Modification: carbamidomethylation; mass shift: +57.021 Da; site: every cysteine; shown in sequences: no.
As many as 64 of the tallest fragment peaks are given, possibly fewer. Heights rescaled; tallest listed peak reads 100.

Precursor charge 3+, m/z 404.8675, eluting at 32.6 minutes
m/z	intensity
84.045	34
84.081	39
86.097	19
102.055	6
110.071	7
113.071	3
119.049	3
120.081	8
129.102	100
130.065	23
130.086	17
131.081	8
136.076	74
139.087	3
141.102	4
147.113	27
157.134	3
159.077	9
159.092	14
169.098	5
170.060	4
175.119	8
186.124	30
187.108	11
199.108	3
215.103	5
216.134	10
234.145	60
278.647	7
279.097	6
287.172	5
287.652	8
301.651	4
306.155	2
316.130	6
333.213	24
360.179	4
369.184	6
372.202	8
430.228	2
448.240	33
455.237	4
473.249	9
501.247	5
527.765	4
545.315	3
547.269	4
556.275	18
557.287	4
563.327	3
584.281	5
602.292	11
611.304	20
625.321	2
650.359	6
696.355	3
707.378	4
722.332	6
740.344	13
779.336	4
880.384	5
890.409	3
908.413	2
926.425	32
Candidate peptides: {"TGKWEYDVSK": 0.99}
Elemental formula: C55H81N13O18; Mass error: -1.3 ppm; Intensity explained: 82%
Peak assignments:
84.045  immonium E-H2O
84.081  immonium K-NH3
102.055  immonium E
129.102  y1-H2O
130.086  y1-NH3
131.081  a2
136.076  immonium Y
147.113  y1
159.077  b2
159.092  immonium W
169.098  int. VS-H2O
186.124  int. GK
187.108  int. VS
215.103  int. DV
216.134  y2-H2O
234.145  y2
279.097  int. YD
287.172  b3
301.651  b5^2+
306.155  y5^2+
316.130  int. WE
333.213  y3
372.202  int. GKW
430.228  y4-H2O
448.240  y4
455.237  b4-H2O
473.249  b4
501.247  int. GKWE
527.765  y8^2+
547.269  y9-H2O^2+
556.275  y9^2+
584.281  b5-H2O
602.292  b5
611.304  y5
722.332  y6-H2O
740.344  y6
880.384  b7
908.413  y7-H2O
926.425  y7

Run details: Biological source: Methylocystis hydrogenophila. Protein digestion was performed with trypsin. Recorded on Q Exactive.